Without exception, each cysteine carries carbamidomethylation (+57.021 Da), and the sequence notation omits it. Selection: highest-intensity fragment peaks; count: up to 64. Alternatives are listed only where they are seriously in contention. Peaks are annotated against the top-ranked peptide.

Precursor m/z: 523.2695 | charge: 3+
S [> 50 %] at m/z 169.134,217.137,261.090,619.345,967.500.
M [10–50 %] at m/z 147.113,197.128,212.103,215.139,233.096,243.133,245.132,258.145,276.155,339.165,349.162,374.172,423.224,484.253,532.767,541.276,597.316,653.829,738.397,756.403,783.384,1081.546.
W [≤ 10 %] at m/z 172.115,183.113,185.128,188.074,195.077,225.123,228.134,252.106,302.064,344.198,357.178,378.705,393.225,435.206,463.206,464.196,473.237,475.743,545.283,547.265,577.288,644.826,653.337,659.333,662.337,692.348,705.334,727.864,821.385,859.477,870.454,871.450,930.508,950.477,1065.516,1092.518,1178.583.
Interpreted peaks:
147.113,y1
276.155,y2
423.224,y3
619.345,y5
756.403,y6
378.705,y6²⁺
870.454,y7
967.500,y8
484.253,y8²⁺
1081.546,y9
541.276,y9²⁺
662.337,y11²⁺
727.864,y12²⁺
245.132,b2
374.172,b3
258.145,y2-H2O
738.397,y6-H2O
950.477,y8-NH3
475.743,y8-NH3²⁺
532.767,y9-NH3²⁺
653.337,y11-H2O²⁺
653.829,y11-NH3²⁺
217.137,a2
169.134,int. PV-CO
197.128,int. PV
212.103,int. NP
215.139,int. EI-CO
225.123,int. EI-H2O
228.134,int. IN
233.096,int. ME-CO
243.133,int. EI
261.090,int. ME
339.165,int. EIN-H2O
344.198,int. PVF
349.162,int. PNH
357.178,int. EIN
463.206,int. NPNH
473.237,int. PVFE
545.283,int. PNHPV
692.348,int. PNHPVF
Best match: IMEINPNHPVFEK
Estimated confidence: secure
PTMs: none
Elemental formula: C71H110N18O20S
Calculated mass: 1566.7864 Da
Precursor error: +0.1 ppm
Matched intensity: 87%
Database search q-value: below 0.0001
From protein: Chaperone protein HtpG (htpG, P61184)
Location: 562-574
Taxon: Bdellovibrio bacteriovorus
Observed mass: 1566.787 Da

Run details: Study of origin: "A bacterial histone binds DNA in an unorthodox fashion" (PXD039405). The sample: organism: Bdellovibrio bacteriovorus; material: cells; extract: whole cell extract; method: Q Exactive, HCD, 120 min gradient. Digestion of the proteins employed trypsin. Fragmentation: HCD.